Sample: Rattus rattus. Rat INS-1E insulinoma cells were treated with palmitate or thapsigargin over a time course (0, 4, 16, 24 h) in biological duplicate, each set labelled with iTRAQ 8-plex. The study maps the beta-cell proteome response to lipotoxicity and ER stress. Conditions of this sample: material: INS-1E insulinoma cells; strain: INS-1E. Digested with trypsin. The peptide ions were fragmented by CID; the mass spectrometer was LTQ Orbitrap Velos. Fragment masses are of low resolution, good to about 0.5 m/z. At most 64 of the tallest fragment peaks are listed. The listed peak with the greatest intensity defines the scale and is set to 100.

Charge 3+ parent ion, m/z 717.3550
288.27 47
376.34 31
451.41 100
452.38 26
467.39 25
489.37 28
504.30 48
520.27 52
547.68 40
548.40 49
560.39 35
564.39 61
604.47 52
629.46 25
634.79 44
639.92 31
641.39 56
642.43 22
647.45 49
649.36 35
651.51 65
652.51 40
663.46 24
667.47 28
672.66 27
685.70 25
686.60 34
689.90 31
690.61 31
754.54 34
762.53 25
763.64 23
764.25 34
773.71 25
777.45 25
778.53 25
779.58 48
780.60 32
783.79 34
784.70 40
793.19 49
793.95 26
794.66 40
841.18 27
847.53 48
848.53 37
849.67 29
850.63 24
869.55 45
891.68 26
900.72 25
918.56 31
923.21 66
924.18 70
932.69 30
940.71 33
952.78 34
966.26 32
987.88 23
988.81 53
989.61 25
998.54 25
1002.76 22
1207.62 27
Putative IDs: {"[iTRAQ8plex]-ALASAEASM[Oxidation]EDLHSEIR": "90%"}
Monoisotopic mass: 2149.0628 Da
Precursor error: -9.1 ppm
Matched intensity: 26%
Source protein: SPG11 vesicle trafficking associated, spatacsin (Spg11, A0A0G2JZP7)
Residues: 1937-1953
Stretches of unproven order: A5-E6, S8-M9, S14-E15
Peak annotations: {"288.27": "y2 +IR", "504.30": "y4 +SE", "641.39": "y5 +H", "754.54": "y6 +L", "869.55": "y7 +D", "998.54": "y8 +E", "376.34": "b1 +[iTRAQ8plex]-A", "489.37": "b2 +L", "560.39": "b3 +A", "647.45": "b4 +S", "847.53": "b6 +AE", "918.56": "b7 +A", "988.81": "b16 2+", "629.46": "b4-H2O", "689.90": "b11-H2O 2+", "642.43": "y5 iso1"}